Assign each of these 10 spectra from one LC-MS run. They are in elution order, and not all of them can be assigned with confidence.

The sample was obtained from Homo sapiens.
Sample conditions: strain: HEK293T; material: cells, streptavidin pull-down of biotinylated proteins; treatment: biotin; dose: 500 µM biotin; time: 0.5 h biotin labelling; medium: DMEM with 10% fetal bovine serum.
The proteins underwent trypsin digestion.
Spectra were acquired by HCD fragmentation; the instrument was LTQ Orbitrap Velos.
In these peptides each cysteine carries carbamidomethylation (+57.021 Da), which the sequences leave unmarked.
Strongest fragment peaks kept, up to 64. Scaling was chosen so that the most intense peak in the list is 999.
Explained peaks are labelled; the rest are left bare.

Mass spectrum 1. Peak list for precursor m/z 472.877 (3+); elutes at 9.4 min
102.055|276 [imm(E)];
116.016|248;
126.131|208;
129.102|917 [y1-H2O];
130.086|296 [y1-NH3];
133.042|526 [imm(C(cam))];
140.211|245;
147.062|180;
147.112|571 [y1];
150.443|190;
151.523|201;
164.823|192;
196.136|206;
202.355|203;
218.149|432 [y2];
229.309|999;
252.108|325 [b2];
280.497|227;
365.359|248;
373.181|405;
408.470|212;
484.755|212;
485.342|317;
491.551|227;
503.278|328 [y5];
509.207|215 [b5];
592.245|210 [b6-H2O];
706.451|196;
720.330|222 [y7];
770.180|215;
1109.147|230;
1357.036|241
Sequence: NHEAGTSGCGIDAK (confidence 90%)
Modified residues: only the fixed ones | Formula: C55H89N19O23S | Protein match: Centrosomal protein of 170 kDa (CEP170, Q5SW79) | Taxon: Homo sapiens

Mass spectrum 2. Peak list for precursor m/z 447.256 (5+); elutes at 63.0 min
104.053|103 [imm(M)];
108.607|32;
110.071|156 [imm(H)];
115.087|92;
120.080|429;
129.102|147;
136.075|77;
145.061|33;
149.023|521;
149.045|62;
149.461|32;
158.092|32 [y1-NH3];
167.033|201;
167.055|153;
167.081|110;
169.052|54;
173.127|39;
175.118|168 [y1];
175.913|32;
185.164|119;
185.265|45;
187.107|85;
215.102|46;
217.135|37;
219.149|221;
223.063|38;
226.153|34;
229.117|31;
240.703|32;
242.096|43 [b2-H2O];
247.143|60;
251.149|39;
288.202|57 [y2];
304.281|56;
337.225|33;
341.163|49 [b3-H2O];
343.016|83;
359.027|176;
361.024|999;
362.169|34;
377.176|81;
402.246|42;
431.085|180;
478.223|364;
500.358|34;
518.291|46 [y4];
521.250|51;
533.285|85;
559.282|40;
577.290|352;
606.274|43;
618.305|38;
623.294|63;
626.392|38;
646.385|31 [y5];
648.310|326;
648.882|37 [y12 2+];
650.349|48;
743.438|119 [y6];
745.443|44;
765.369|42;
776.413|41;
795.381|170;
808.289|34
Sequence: QMVIDVLHPGKATVPKTEIR (confidence 90%)
Modified residues: none | Formula: C99H170N28O28S | Protein match: Small ribosomal subunit protein eS24 (RPS24, P62847) | Taxon: Homo sapiens
Likely interfering peptide: MKFNPFVTSDR/3 at m/z 447.89, with y3 377.18, y4 478.22, b4 521.25, y5 577.29, b5 618.31, b6 765.37

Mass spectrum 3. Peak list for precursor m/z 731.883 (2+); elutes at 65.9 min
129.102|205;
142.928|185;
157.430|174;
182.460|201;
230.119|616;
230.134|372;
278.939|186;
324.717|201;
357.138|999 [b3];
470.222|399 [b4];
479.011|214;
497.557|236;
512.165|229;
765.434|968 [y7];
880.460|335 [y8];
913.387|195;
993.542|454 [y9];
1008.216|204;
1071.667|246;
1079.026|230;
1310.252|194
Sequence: [Acetyl]-AENLLDGPPNPKR (confidence 90%)
Modified residues: acetylation on the N-terminus | Formula: C63H103N19O21 | Protein match: CREB-binding protein (CREBBP, Q92793) | Taxon: Homo sapiens

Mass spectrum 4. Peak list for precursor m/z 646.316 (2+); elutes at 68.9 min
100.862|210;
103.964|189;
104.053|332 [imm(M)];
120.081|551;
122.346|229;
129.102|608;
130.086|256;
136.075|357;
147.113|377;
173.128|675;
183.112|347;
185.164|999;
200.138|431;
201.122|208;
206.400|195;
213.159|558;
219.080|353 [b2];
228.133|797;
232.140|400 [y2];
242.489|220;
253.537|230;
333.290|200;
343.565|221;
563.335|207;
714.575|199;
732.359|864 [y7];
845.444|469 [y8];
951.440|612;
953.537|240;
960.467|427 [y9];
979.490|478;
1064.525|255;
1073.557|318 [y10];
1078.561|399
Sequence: MSLDISAVQDGR (confidence 90%)
Modified residues: none | Formula: C52H90N16O20S | Protein match: DNA topoisomerase 2-binding protein 1 (TOPBP1, Q92547) | Taxon: Homo sapiens

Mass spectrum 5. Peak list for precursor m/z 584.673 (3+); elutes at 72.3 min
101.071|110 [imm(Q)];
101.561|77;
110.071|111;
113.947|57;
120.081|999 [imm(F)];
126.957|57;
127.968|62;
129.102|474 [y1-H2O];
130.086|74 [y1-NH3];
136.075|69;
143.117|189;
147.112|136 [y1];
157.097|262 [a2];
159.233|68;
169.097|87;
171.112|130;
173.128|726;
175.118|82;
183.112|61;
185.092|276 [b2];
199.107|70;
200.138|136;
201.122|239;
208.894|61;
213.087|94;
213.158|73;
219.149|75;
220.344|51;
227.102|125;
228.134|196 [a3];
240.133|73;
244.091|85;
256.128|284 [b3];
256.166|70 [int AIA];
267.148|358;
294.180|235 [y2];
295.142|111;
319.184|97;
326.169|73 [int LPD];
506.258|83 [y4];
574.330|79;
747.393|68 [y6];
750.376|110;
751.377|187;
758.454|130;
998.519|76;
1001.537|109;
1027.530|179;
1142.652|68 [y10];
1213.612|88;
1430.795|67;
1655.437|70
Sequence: SPAIAAVGPIKQLPDFK (confidence 90%)
Modified residues: none | Formula: C82H134N20O22 | Protein match: Mitochondrial-processing peptidase subunit beta (PMPCB, O75439) | Taxon: Homo sapiens

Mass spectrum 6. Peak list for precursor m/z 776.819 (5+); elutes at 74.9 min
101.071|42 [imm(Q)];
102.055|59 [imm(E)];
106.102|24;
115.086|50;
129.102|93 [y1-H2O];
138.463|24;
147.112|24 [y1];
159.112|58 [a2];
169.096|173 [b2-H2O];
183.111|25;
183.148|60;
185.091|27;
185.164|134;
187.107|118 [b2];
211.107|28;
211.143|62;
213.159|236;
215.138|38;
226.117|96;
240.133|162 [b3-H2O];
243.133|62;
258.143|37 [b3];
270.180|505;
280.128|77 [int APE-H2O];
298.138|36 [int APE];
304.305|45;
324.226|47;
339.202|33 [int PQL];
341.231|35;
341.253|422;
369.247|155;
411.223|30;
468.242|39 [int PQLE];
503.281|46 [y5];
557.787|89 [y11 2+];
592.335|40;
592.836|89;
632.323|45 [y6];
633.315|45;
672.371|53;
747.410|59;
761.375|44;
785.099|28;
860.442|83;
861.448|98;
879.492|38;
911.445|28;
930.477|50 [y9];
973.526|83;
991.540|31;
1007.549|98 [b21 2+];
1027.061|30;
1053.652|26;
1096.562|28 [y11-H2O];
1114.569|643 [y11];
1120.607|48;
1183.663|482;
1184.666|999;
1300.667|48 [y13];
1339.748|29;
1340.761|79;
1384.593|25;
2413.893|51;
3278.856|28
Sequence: VSAPEVSVGHKGGKPGLTIQAPQLEVSVPSANIEGLEGK (confidence 60%)
Likely interfering peptide: VLGVPIIVQASQAEK/2 at m/z 776.46, with b2 213.16, b3 270.18, b4 369.25, y6 633.32, y7 761.38, y8 860.44, y9 973.53, y11 1183.66, y13 1339.75

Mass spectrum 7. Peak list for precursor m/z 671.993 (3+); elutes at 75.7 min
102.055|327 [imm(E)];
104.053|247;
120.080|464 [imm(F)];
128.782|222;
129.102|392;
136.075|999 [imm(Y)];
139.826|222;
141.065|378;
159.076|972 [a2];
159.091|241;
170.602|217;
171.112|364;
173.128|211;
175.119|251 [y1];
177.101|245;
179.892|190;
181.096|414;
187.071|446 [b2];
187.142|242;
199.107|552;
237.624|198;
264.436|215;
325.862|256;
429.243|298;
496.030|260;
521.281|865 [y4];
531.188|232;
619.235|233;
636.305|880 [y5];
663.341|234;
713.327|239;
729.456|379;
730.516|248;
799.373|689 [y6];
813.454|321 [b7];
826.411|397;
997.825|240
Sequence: GEPIRLFGETDYDAFQR (confidence 90%)
Modified residues: none | Formula: C90H132N24O29 | Protein match: Pre-mRNA-splicing factor 18 (PRPF18, Q99633) | Taxon: Homo sapiens

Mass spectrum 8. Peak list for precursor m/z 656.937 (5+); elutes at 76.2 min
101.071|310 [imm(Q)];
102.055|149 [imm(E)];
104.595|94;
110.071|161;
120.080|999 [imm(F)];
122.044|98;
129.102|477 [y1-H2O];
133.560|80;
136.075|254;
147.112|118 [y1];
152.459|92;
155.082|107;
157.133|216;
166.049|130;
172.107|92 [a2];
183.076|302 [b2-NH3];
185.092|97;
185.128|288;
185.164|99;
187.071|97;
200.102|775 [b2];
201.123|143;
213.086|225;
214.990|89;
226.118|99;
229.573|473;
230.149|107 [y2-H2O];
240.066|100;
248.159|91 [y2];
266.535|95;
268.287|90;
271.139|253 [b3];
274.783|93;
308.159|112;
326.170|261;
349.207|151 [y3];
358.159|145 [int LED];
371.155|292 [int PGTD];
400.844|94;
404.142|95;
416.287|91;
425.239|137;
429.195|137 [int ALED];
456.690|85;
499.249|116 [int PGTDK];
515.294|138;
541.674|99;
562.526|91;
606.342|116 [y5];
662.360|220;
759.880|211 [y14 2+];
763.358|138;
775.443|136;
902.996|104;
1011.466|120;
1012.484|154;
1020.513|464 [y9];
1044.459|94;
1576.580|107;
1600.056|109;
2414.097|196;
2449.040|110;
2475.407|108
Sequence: AQALEDLAGFKELFQTPGTDKPTTDEKTTK (confidence 90%)
Modified residues: none | Formula: C144H230N36O51 | Protein match: Proliferation marker protein Ki-67 (MKI67, P46013) | Taxon: Homo sapiens

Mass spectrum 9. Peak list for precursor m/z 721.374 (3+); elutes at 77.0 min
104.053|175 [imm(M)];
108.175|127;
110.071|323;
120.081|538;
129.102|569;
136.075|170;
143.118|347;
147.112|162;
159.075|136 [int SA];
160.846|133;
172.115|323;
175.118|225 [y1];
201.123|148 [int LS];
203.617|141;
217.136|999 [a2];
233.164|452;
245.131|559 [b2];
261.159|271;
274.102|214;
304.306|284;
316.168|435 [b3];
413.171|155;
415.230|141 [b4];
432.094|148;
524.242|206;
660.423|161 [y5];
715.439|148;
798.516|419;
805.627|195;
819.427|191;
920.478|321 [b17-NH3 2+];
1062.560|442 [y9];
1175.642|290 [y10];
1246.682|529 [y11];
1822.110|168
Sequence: MIAVCQNVALSAEDKLLMR (confidence 90%)
Modified residues: only the fixed ones | Formula: C91H160N26O28S3 | Protein match: Large ribosomal subunit protein uL10m (MRPL10, Q7Z7H8) | Taxon: Homo sapiens

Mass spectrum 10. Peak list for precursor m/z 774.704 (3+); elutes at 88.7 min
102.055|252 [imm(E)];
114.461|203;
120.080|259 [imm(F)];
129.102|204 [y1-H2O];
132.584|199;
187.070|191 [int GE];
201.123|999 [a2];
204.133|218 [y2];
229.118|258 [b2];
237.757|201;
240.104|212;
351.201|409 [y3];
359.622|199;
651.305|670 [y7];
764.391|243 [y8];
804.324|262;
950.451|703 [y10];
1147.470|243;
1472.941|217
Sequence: DLNPEDFWEIIGELGDGAFGK (confidence 90%)
Modified residues: none | Formula: C106H152N24O35 | Protein match: STE20-like serine/threonine-protein kinase (SLK, Q9H2G2) | Taxon: Homo sapiens